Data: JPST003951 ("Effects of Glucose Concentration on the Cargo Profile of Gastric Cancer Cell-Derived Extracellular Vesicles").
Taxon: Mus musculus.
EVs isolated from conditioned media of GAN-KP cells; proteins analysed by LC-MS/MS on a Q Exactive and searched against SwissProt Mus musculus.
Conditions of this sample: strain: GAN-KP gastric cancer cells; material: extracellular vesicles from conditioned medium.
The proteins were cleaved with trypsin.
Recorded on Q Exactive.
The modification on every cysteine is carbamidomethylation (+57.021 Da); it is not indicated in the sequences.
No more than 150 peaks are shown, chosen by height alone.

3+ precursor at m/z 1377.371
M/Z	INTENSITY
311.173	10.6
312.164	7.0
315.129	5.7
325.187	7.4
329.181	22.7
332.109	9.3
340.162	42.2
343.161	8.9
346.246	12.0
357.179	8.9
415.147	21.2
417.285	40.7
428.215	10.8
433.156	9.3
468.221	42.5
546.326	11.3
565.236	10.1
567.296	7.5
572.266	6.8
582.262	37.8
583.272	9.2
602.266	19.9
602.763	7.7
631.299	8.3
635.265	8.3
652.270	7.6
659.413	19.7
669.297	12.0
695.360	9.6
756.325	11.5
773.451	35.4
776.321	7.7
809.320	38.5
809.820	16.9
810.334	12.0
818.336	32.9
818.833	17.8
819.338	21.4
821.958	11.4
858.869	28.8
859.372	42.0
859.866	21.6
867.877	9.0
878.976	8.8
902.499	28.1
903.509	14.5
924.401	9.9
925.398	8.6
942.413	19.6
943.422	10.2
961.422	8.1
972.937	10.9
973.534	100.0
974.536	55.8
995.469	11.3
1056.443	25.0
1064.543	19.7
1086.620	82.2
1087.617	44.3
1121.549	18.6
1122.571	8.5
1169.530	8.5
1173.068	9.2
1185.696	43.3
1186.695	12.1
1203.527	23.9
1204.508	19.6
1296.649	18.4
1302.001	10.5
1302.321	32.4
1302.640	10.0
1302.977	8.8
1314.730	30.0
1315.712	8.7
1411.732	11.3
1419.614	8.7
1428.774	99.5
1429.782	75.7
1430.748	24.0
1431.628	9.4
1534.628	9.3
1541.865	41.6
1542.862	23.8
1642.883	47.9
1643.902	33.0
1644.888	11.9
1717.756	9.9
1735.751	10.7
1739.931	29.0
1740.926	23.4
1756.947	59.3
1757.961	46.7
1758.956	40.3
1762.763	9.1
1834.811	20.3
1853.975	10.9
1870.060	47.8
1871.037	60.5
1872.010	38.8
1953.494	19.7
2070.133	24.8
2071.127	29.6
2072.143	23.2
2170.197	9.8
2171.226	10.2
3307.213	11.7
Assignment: NLPGGQQNSSWNFSEDTVVSILNTINEVIAENLEAAKK (prob. 0.99)
Formula: C179H285N49O63 | Calculated mass: 4129.0604 Da | Share of listed intensity explained: 59% | Backbone bonds with an ion: 20 of 37 | Measured neutral mass: 4129.091 Da | Order not fixed by the main ion series: N1-P3, G4-Q6, N8-W11, N12-V19, S20-I21, A36-K38
Interpreted peaks: 311.173 (int(LNT-H2O)); 315.129 (int(AEN)); 325.187 (b(3)+); 329.181 (int(LNT)); 332.109 (int(SED)); 340.162 (int(PGGQ)); 343.161 (int(NEV)); 346.246 (y(3)+); 357.179 (int(INE)); 417.285 (y(4)+); 428.215 (int(IAEN)); 433.156 (int(SEDT)); 468.221 (int(PGGQQ)); 546.326 (y(5)+); 567.296 (b(6)+); 582.262 (int(PGGQQN)); 659.413 (y(6)+); 695.360 (b(7)+); 773.451 (y(7)+); 821.958 (y(15)++); 878.976 (y(16)++); 902.499 (y(8)+); 903.509 (y(8)+ isotope); 973.534 (y(9)+); 974.536 (y(9)+ isotope); 1086.620 (y(10)+); 1087.617 (y(10)+ isotope); 1169.530 (b(11)+); 1185.696 (y(11)+); 1186.695 (y(11)+ isotope); 1314.730 (y(12)+); 1411.732 (y(13)-NH3+); 1428.774 (y(13)+); 1429.782 (y(13)+ isotope); 1541.865 (y(14)+); 1542.862 (y(14)+ isotope); 1642.883 (y(15)+); 1739.931 (y(16)-NH3+); 1740.926 (y(16)-NH3+ isotope); 1756.947 (y(16)+); 1757.961 (y(16)+ isotope); 1758.956 (y(16)+ 2nd isotope); 1870.060 (y(17)+); 2070.133 (y(19)+); 2071.127 (y(19)+ isotope); 2072.143 (y(19)+ 2nd isotope)